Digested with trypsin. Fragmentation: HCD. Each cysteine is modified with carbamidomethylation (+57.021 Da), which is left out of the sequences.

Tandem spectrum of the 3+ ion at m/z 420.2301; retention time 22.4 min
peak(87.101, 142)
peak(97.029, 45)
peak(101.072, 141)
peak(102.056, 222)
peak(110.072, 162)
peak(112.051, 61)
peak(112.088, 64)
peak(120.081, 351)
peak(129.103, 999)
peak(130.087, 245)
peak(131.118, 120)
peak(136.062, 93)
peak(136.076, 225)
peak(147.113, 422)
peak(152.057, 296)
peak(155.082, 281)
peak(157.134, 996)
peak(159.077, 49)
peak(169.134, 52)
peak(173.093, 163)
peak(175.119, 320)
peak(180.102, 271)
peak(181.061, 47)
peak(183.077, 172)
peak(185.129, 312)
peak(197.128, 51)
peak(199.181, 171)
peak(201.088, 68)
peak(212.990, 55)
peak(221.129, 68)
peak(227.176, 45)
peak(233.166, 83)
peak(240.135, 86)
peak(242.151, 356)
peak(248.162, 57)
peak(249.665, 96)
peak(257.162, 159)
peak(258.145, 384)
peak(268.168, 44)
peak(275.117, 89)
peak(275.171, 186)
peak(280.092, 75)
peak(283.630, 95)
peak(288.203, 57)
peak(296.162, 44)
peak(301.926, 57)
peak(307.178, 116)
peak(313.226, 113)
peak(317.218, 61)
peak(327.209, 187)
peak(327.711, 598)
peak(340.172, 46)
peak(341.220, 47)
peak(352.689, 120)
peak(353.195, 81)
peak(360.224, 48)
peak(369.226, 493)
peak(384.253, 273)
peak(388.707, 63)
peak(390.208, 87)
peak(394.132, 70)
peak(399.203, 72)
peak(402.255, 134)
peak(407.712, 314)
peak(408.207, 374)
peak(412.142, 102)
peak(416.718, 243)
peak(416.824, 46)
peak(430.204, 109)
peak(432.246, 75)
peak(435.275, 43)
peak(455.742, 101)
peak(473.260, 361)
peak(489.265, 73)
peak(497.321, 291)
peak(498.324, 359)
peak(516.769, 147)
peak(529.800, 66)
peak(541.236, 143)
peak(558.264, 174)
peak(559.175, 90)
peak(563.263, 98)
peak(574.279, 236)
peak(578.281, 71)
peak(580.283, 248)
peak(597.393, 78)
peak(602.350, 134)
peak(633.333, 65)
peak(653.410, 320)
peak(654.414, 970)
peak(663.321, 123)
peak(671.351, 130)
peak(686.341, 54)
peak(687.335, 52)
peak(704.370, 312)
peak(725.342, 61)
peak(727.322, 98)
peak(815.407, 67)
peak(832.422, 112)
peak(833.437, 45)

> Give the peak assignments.
y1 +K: 147.113
y2 +Q: 275.171
y5 +SRD: 633.333
y6 +A: 704.370
y6++: 352.689
y7 +Q: 832.422
y7++: 416.718
y8++ +L: 473.260
y9++ +L: 529.800
b2 +EA: 201.088
y1-H2O: 129.103
y1-NH3: 130.087
y2-H2O: 257.162
y2-NH3: 258.145
y7-NH3: 815.407
y7-H2O++: 407.712
y7-NH3++: 408.207
b2-H2O: 183.077
b3-H2O: 296.162
a1: 102.056
a2: 173.093
internal ASRD: 430.204
Imm-Q: 101.072
Imm-R-NH3: 112.088

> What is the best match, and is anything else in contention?
1. EALLQASRDQK, high
Probable second peptide in the scan: AIGVKPPR/2 at m/z 419.27, with y1 175.119, b2 185.129, b3 242.151, b4 341.220, y3 369.226, y4 497.321, y6 653.410